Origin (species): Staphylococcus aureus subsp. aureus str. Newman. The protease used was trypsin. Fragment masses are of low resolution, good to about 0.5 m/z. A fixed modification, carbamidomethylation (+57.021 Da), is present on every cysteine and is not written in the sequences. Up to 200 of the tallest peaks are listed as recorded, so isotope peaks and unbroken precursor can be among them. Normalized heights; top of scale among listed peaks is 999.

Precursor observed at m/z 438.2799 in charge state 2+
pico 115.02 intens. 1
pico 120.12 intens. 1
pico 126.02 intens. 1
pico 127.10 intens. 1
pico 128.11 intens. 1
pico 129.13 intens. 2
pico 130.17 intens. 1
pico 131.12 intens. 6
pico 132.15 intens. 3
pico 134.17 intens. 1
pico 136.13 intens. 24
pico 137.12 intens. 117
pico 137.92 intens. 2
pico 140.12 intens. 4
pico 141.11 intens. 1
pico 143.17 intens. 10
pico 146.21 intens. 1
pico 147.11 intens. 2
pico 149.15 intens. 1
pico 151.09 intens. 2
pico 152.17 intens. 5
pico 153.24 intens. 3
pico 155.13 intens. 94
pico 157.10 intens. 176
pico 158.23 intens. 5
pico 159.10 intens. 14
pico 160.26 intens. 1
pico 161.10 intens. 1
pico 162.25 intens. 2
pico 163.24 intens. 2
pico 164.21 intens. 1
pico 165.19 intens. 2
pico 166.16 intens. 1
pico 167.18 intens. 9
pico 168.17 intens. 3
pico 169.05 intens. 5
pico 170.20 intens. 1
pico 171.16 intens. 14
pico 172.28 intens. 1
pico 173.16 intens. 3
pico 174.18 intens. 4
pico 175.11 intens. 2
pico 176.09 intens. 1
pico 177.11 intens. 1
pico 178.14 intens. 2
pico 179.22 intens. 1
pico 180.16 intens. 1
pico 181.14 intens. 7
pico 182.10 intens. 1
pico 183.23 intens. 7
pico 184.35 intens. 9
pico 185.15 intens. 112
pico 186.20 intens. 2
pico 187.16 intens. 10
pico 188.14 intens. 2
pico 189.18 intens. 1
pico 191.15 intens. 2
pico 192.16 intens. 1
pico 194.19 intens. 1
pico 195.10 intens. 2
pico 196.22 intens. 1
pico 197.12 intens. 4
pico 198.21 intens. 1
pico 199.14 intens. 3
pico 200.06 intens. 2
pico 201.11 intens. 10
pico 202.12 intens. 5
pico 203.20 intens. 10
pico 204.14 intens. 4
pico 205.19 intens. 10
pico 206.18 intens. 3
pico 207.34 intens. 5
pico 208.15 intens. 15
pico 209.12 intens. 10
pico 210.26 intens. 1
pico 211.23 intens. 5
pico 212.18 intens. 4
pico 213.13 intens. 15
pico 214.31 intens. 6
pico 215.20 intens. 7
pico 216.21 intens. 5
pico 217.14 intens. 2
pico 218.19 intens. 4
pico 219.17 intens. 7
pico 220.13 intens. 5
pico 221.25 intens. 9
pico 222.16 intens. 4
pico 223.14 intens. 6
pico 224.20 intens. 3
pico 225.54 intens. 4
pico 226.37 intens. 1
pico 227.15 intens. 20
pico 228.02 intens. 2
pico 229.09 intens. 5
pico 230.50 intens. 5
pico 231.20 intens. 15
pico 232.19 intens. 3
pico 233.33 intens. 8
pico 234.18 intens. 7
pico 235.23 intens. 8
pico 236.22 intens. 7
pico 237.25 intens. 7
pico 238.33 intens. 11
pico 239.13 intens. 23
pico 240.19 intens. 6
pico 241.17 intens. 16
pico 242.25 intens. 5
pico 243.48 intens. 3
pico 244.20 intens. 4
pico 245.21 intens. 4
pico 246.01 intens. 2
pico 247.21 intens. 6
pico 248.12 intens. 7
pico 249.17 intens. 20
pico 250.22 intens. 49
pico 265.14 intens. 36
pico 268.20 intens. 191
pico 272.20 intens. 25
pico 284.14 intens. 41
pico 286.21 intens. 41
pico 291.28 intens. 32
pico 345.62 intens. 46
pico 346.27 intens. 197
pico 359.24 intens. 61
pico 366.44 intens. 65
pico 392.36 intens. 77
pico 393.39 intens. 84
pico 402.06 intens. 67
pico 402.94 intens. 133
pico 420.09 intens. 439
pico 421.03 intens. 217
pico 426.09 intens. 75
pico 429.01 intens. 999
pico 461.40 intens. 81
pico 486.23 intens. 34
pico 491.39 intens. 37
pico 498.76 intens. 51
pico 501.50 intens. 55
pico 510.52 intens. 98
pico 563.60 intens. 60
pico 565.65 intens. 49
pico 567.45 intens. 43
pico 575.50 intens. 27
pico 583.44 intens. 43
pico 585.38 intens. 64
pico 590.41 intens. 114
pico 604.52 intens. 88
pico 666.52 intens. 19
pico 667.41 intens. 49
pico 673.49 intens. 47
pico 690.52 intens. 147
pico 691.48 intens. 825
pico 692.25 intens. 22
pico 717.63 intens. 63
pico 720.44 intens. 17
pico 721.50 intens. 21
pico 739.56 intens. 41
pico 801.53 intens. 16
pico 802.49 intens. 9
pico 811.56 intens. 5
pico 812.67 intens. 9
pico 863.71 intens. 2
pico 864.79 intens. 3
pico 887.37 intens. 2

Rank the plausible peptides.
AITEAVK[Label:13C(6)15N(2)]K[Label:13C(6)15N(2)]
Conf.: very strong, 99%
Close rivals: -

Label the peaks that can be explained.
429.01 → prec-18^2
691.48 → y6
346.27 → y6^2
268.20 → b3-18
157.10 → a2
402.94 → y7^2
137.12 → y1-18
590.41 → y5
185.15 → b2
155.13 → y1
461.40 → y4
585.38 → b6
673.49 → y6-18
567.45 → b6-18
286.21 → b3
486.23 → b5
291.28 → y2
721.50 → b7

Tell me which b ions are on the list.
b2, b3, b5, b6 and b7.

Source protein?
Putative pyridoxal phosphate-dependent acyltransferase (SAV0550, P60121), residues 282 to 289.

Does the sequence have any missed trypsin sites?
No site was missed.